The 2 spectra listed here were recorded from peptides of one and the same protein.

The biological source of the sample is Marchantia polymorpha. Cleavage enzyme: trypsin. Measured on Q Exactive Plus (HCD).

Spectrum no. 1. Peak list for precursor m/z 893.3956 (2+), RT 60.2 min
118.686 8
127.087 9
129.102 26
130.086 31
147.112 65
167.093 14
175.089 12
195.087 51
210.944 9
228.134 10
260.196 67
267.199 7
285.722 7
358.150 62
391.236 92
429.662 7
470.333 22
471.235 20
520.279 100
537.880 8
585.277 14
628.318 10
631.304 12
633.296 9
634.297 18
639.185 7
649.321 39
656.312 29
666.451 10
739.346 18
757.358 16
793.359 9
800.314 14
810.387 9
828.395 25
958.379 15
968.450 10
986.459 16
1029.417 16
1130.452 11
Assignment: GHYLNATAGTC(triox)EEMLK
Probability: 90%
Assignments:
  129.102 y1-H2O
  130.086 y1-NH3
  147.112 y1
  167.093 a2
  195.087 b2
  228.134 internal LN
  260.196 y2
  358.150 b3
  391.236 y3
  471.235 b4
  520.279 y4
  585.277 b5
  628.318 a6
  631.304 y5-H2O
  649.321 y5
  656.312 b6
  739.346 b7-H2O
  757.358 b7
  800.314 y6
  810.387 b8-H2O
  828.395 b8
  958.379 y8
  968.450 b10-H2O
  986.459 b10
  1029.417 y9

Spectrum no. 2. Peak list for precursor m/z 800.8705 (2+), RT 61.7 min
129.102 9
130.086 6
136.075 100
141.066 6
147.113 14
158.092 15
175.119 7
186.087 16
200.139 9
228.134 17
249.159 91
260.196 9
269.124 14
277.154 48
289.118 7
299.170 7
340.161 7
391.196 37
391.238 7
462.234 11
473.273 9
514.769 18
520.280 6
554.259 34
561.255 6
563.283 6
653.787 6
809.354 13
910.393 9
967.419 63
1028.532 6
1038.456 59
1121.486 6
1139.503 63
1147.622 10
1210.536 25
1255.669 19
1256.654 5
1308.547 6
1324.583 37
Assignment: YLNATAGTC(cam)EEMLK
Probability: 99%
Assignments:
  129.102 y1-H2O
  130.086 y1-NH3
  136.075 Imm-Y
  147.113 y1
  158.092 internal NA-CO
  186.087 internal NA
  200.139 internal LN-CO
  228.134 internal LN
  249.159 a2
  260.196 y2
  277.154 b2
  299.170 internal LNA
  391.196 b3
  391.238 y3
  462.234 b4
  520.280 y4
  561.255 y10-H2O^2
  563.283 b5
  653.787 y12-H2O^2
  809.354 y6
  910.393 y7
  967.419 y8
  1038.456 y9
  1121.486 y10-H2O
  1139.503 y10
  1210.536 y11
  1324.583 y12

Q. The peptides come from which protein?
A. Ribulose bisphosphate carboxylase large chain (rbcL, P06292).

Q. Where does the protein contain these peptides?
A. GHYLNATAGTCEEMLK (237-252), YLNATAGTCEEMLK (239-252).

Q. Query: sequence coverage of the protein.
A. 16 out of 475 residues (3%).